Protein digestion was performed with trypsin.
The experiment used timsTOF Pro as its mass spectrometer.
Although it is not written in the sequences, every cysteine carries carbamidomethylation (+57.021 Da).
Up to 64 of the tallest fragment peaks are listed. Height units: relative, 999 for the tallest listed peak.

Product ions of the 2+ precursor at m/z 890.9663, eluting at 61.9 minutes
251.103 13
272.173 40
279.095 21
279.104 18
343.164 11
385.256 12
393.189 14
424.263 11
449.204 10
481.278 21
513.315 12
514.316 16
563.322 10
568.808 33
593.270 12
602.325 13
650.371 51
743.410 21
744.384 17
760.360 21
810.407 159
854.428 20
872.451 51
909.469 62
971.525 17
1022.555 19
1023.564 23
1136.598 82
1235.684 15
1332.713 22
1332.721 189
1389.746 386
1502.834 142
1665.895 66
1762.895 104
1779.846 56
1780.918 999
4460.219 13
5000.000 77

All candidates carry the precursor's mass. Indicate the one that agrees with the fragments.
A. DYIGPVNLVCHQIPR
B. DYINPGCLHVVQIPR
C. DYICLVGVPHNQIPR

Candidate A, DYIGPVNLVCHQIPR.

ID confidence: 99%
Explained peaks:
a_2 251.103
y_2 272.173
b_2 279.095
y_3 385.256
b_4 449.204
y_4 513.315
y_9++ 568.808
y_5 650.371
y_13-NH3++ 743.410
y_6 810.407
b_8 872.451
y_7 909.469
b_9 971.525
y_8 1022.555
y_8 iso1 1023.564
y_9 1136.598
y_10 1235.684
y_11 1332.721
y_12 1389.746
y_13 1502.834
y_14 1665.895
precursor 1780.918